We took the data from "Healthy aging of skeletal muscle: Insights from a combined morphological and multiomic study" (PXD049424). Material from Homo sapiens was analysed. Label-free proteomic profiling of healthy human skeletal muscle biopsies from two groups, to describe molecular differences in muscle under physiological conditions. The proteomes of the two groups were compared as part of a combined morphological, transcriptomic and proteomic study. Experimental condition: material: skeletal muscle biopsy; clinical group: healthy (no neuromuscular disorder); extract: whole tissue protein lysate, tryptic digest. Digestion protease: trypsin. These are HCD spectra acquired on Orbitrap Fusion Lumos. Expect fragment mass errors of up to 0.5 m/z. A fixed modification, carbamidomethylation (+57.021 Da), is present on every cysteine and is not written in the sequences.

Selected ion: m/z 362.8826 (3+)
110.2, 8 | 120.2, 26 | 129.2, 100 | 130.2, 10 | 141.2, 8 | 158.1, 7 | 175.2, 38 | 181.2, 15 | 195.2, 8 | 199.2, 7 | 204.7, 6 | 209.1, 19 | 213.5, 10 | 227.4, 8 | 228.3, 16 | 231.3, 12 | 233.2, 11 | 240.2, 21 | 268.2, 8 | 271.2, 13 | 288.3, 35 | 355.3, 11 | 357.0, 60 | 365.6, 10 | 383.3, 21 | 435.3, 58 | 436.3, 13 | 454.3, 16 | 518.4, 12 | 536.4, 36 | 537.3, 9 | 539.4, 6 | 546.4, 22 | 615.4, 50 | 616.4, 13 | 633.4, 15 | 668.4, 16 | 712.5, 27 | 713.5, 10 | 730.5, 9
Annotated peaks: {"175.2": "y1 +R", "288.3": "y2 +I", "435.3": "y3 +F", "536.4": "y4 +T", "633.4": "y5 +P", "730.5": "y6 +P", "228.3": "b2 +VK", "454.3": "b4 +EP", "158.1": "y1-17", "271.2": "y2-17", "518.4": "y4-18", "712.5": "y6-18", "357.0": "prec-18^3", "120.2": "imm(F)", "436.3": "y3 iso1", "537.3": "y4 iso1", "713.5": "y6-18 iso1"}
ID: VKEPPTFIR (99%)
Mods: none | Formula: C51H83N13O13 | Calculated monoisotopic mass: 1085.6233 Da | Mass error: +2.4 ppm | Backbone bonds with an ion: 7 of 8 | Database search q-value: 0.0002 | Source protein: Titin (TTN, Q8WZ42) | Residues: 5878-5886 | Organism: Homo sapiens